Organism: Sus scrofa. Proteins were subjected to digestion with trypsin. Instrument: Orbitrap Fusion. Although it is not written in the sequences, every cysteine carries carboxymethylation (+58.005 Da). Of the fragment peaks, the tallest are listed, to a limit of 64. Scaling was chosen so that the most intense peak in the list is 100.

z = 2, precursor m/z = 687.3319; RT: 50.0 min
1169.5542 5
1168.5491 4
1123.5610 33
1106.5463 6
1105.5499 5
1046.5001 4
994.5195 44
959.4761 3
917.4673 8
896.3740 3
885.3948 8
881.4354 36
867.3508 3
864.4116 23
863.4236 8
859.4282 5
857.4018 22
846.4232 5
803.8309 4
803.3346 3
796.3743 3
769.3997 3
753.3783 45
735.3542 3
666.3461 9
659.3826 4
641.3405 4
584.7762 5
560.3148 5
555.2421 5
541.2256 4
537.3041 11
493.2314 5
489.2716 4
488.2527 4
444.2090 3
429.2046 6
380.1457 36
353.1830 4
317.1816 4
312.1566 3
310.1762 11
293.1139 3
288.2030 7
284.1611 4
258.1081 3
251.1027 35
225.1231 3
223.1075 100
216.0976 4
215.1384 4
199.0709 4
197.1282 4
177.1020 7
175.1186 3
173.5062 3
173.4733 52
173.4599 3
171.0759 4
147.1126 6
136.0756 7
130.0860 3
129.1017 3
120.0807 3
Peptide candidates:
- SYELQSENLYK [99%]
Calculated monoisotopic mass: 1372.6511 Da
Error: -1.3 ppm
Intensity explained: 64%
Cleavages seen: 8 of 10
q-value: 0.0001
Measured neutral mass: 1372.649 Da
Peak identities:
1169.5542 5 = ?
1168.5491 4 = ?
1123.5610 33 = y9
1106.5463 6 = y9-NH3
1105.5499 5 = y9-H2O
1046.5001 4 = ?
994.5195 44 = y8
959.4761 3 = ?
917.4673 8 = ?
896.3740 3 = ?
885.3948 8 = ?
881.4354 36 = y7
867.3508 3 = ?
864.4116 23 = y7-NH3
863.4236 8 = y7-H2O
859.4282 5 = ?
857.4018 22 = ?
846.4232 5 = ?
803.8309 4 = ?
803.3346 3 = ?
796.3743 3 = ?
769.3997 3 = ?
753.3783 45 = y6
735.3542 3 = ?
666.3461 9 = y5
659.3826 4 = ?
641.3405 4 = ?
584.7762 5 = ?
560.3148 5 = ?
555.2421 5 = ?
541.2256 4 = ?
537.3041 11 = y4
493.2314 5 = b4
489.2716 4 = ?
488.2527 4 = ?
444.2090 3 = internal SENL
429.2046 6 = ?
380.1457 36 = b3
353.1830 4 = ?
317.1816 4 = ?
312.1566 3 = ?
310.1762 11 = y2
293.1139 3 = internal YE
288.2030 7 = ?
284.1611 4 = ?
258.1081 3 = ?
251.1027 35 = b2
225.1231 3 = ?
223.1075 100 = a2
216.0976 4 = internal QS
215.1384 4 = ?
199.0709 4 = ?
197.1282 4 = ?
177.1020 7 = ?
175.1186 3 = ?
173.5062 3 = ?
173.4733 52 = ?
173.4599 3 = ?
171.0759 4 = ?
147.1126 6 = y1
136.0756 7 = imm(Y)
130.0860 3 = y1-NH3
129.1017 3 = y1-H2O
120.0807 3 = ?